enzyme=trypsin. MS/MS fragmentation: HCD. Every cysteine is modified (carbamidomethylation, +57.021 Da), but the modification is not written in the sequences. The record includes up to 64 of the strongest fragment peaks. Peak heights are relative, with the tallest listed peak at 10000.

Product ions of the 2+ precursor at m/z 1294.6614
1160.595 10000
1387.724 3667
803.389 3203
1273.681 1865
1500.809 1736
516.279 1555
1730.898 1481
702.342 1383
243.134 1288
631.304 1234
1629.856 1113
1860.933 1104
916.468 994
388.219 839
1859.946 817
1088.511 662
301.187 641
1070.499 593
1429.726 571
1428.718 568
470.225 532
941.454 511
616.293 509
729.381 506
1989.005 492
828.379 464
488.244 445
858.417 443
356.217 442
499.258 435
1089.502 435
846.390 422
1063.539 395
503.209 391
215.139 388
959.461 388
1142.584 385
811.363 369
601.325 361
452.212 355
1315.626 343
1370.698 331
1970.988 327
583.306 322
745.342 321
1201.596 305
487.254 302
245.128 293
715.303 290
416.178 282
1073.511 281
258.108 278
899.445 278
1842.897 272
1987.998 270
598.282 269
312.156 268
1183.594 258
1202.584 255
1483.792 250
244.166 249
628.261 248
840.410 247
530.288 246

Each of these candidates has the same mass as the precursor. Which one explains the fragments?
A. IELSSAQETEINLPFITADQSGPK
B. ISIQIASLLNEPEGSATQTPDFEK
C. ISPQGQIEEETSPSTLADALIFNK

A = IELSSAQETEINLPFITADQSGPK. The b and y ions that match come to 28 for A, 0 for B and 0 for C.

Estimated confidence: firm, 99%
Peak annotations:
| m/z | ion |
|---|---|
| 244.166 | y2 |
| 301.187 | y3 |
| 388.219 | y4 |
| 516.279 | y5 |
| 631.304 | y6 |
| 702.342 | y7 |
| 803.389 | y8 |
| 916.468 | y9 |
| 1063.539 | y10 |
| 1160.595 | y11 |
| 1273.681 | y12 |
| 1387.724 | y13 |
| 1500.809 | y14 |
| 1629.856 | y15 |
| 1730.898 | y16 |
| 1859.946 | y17 |
| 1987.998 | y18 |
| 243.134 | b2 |
| 356.217 | b3 |
| 530.288 | b5 |
| 601.325 | b6 |
| 729.381 | b7 |
| 858.417 | b8 |
| 959.461 | b9 |
| 1088.511 | b10 |
| 1201.596 | b11 |
| 1315.626 | b12 |
| 1428.718 | b13 |
| 899.445 | y9-17 |
| 1142.584 | y11-18 |
| 1370.698 | y13-17 |
| 1483.792 | y14-17 |
| 1842.897 | y17-17 |
| 1970.988 | y18-17 |
| 583.306 | b6-18 |
| 840.410 | b8-18 |
| 941.454 | b9-18 |
| 1070.499 | b10-18 |
| 1183.594 | b11-18 |
| 215.139 | a2 |
| 245.128 | PF internal |
| 258.108 | QE internal |
| 416.178 | SAQE internal |
| 1429.726 | b13+i |
| 1989.005 | y18+i |